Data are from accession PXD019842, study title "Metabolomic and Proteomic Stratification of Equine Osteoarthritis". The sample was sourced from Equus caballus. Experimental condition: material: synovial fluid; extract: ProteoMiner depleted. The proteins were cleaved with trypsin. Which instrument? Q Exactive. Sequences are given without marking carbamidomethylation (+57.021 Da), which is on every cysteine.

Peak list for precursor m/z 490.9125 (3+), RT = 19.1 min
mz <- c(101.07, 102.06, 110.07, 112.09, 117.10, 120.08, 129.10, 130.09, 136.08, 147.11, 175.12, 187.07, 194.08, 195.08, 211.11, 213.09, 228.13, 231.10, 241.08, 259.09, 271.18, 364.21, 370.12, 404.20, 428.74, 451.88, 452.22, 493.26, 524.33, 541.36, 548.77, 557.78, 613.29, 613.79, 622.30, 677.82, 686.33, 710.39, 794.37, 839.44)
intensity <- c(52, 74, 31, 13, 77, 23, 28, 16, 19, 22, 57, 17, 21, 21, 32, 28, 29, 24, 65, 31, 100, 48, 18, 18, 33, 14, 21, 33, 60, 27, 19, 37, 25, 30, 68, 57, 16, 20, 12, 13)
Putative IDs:
1. VQEEEEGEPRLR (prob. 99%)
Mods: none
Elemental formula: C60H99N19O24
Calculated mass: 1469.7110 Da
Error: +3.1 ppm
Explained intensity: 73%
Bond coverage: 8 of 11
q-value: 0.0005
From protein: Serpin family A member 10 (SERPINA10, A0A5F5Q4D2)
Measured neutral mass: 1469.716 Da
Stretches of unproven order: G7-E8, P9-L11
Fragment assignments: immonium Q (101.07); immonium E (102.06); immonium R-NH3 (112.09); y1 (175.12); EG internal (187.07); b2-NH3 (211.11); b2 (228.13); EE-CO internal (231.10); EE-H2O internal (241.08); EE internal (259.09); y4 2+ (271.18); y6 2+ (364.21); y7 2+ (428.74); y8 2+ (493.26); y4-NH3 (524.33); y4 (541.36); y9-H2O 2+ (548.77); y9 2+ (557.78); y10-H2O 2+ (613.29); y10-H2O 2+ 13C (613.79); y10 2+ (622.30); y11-NH3 2+ (677.82); y11 2+ (686.33); y6-NH3 (710.39); y7-NH3 (839.44)